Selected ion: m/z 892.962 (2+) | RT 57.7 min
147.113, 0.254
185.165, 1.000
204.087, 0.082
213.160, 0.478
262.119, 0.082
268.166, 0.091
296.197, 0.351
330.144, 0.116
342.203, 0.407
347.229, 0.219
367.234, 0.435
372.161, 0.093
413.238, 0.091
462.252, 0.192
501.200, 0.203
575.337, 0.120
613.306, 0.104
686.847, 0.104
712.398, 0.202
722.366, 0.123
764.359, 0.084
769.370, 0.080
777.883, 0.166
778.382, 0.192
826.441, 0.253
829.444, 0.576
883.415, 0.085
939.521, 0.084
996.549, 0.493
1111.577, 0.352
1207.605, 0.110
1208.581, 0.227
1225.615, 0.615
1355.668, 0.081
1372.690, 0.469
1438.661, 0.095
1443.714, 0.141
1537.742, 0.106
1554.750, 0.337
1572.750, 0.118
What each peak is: 147.113 -> y1; 185.165 -> a2; 213.160 -> b2; 262.119 -> FN internal; 342.203 -> b3; 347.229 -> y3; 413.238 -> b4; 462.252 -> y4; 575.337 -> y5; 613.306 -> y11(2+); 686.847 -> y12(2+); 712.398 -> y6; 722.366 -> y13(2+); 777.883 -> y14-18(2+); 778.382 -> y14-17(2+); 826.441 -> y7; 939.521 -> y8; 996.549 -> y9; 1111.577 -> y10; 1207.605 -> y11-18; 1208.581 -> y11-17; 1225.615 -> y11; 1355.668 -> y12-17; 1372.690 -> y12; 1443.714 -> y13; 1554.750 -> y14-18; 1572.750 -> y14
Top hit: VIT[Formyl]AFNDGLNHLDSLK
Probability correct: 85%
Calculated mass: 1783.9105 Da | Explained intensity: 75% | Cleavages seen: 13 of 15 | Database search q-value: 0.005

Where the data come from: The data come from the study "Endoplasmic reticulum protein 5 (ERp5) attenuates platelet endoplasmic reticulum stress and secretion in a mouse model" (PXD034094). The biological material was derived from Mus musculus. The sample: genotype: wild type; material: platelet releasate; treatment: thrombin 0.5 U/ml; time: 5 min; sex: male. Protease for the digest: trypsin. Peptides were fragmented with HCD and the spectra were recorded on Q Exactive HF.